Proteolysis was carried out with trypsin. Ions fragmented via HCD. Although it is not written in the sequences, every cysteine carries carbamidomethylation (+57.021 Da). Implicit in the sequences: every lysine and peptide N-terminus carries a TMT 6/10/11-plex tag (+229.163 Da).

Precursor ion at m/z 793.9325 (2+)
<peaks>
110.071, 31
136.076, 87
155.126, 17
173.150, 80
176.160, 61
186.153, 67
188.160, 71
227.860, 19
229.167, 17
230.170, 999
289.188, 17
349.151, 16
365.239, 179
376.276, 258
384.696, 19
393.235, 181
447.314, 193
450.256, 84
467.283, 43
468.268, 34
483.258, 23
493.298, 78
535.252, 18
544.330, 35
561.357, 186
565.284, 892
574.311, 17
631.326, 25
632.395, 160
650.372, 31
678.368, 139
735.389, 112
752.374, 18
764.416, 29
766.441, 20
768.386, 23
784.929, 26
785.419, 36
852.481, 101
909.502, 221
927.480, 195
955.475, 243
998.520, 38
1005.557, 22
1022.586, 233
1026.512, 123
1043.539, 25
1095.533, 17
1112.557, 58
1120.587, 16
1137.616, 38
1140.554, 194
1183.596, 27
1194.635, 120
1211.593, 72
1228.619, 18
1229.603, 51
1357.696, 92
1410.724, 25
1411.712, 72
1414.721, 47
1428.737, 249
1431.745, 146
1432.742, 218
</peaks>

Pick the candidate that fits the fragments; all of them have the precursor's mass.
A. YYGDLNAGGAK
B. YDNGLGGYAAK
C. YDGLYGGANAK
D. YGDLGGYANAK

The answer is D. For the b and y ions, the match counts are 10 for A, 6 for B, 14 for C and 18 for D.

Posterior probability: 0.99
Interpreted peaks: 230.170 [tag ion]; 565.284 [b3+]; 376.276 [y1+]; 955.475 [b7+]; 1022.586 [y8+]; 909.502 [y7+]; 927.480 [a7+]; 1140.554 [b9+]; 447.314 [y2+]; 561.357 [y3+]; 393.235 [b1+]; 365.239 [a1+]; 632.395 [y4+]; 678.368 [b4+]; 1026.512 [b8+]; 1194.635 [y10+]; 735.389 [b5+]; 852.481 [y6+]; 136.076 [Imm-Y]; 450.256 [b2+]; 1211.593 [b10+]; 1112.557 [a9+]; 1137.616 [y9+]; 998.520 [a8+]; 785.419 [prec-NH3++]; 544.330 [y3-NH3+]; 650.372 [a4+]; 1183.596 [a10+]; 784.929 [prec-H2O++]; 1005.557 [y8-NH3+]; 1120.587 [y9-NH3+]; 349.151 [YAN internal]